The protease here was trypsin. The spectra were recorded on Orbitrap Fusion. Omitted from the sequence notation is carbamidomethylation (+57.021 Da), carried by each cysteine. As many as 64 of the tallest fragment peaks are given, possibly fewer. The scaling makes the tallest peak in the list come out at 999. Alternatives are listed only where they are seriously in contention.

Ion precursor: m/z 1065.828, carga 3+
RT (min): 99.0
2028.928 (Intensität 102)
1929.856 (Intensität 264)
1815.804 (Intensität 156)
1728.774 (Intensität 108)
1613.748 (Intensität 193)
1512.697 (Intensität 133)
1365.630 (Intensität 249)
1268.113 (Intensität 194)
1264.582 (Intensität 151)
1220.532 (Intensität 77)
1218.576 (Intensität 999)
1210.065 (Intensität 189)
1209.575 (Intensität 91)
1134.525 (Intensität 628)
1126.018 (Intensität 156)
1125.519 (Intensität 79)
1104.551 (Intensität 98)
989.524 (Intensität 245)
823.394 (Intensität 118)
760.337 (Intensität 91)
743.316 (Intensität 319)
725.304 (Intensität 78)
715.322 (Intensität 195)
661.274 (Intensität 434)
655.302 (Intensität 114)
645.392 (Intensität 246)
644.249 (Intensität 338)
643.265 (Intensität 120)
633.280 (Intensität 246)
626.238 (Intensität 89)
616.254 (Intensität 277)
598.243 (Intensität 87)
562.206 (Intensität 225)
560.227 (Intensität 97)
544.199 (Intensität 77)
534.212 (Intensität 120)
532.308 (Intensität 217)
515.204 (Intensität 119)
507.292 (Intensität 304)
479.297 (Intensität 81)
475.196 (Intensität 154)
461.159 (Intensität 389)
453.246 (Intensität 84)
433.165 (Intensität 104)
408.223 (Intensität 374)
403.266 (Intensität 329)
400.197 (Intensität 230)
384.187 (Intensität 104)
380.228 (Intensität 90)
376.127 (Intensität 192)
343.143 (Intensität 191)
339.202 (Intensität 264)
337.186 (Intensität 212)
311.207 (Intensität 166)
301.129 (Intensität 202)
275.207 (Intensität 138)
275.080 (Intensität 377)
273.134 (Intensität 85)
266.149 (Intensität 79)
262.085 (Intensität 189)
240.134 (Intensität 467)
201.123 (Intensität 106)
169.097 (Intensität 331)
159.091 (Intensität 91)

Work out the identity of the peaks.
159.09: imm W; 169.10: int. PA; 201.12: b2; 240.13: int. APA; 262.09: int. TC; 266.15: int. PAP; 273.13: int. NW-CO; 275.08: int. CN; 275.21: y2; 301.13: int. NW; 337.19: int. PAPA; 339.20: int. PAAV; 343.14: b3-H2O; 376.13: int. TCN; 400.20: int. NWV; 403.27: y4; 408.22: int. PAPAA; 453.25: int. PAAVN; 461.16: int. CNW; 475.20: b4; 507.29: int. PAPAAV; 532.31: y5; 560.23: int. CNWV; 562.21: int. TCNW; 633.28: a5; 643.27: b5-H2O; 644.25: b5-NH3; 645.39: y6; 661.27: b5; 743.32: b6-NH3; 760.34: b6; 989.52: y9; 1104.55: y10; 1125.52: y21-H2O²⁺; 1126.02: y21-NH3²⁺; 1134.53: y21²⁺; 1210.07: y23-NH3²⁺; 1218.58: y23²⁺; 1264.58: y11; 1268.11: y24²⁺; 1365.63: y12; 1512.70: y13; 1613.75: y14; 1728.77: y15; 1815.80: y16; 1929.86: y17; 2028.93: y18

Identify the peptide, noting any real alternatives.
VTCNWVPAPAAVNSDTFTCDTQDIEGAKK - 0.99

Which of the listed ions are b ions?
b2, b4, b5 and b6.

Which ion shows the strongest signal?
Ion: y23²⁺. m/z: 1218.576. Corresponds to the last 23 residues (PAPAAVNSDTFTCDTQDIEGAKK), charge 2+.

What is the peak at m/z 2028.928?
It is y18 at m/z 2028.928: the last 18 residues (VNSDTFTCDTQDIEGAKK), charge 1+.

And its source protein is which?
Peptide/opine/nickel uptake family ABC transporter, periplasmic substrate-binding protein (SPO2814, Q5LPN4, Ruegeria pomeroyi), residues 349 to 377.